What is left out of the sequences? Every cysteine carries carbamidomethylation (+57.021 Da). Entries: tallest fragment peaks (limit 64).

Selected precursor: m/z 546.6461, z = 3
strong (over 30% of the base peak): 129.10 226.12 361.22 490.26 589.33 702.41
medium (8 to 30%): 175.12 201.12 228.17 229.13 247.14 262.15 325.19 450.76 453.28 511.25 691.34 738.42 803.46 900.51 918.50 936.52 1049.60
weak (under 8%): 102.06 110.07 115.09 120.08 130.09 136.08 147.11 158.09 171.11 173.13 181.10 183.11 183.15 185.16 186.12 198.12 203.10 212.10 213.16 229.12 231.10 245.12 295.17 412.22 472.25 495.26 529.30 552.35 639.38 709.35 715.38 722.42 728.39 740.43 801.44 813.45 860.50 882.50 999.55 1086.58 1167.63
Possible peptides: not identified
Measured neutral mass: 1636.916 Da

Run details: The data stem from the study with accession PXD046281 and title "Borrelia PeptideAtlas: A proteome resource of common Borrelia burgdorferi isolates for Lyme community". Organism: Borreliella burgdorferi. Sample conditions: run type: fraction series; strain: B31-5A4; extract: total proteome, high pH reversed-phase fractionation; fraction: fraction 8.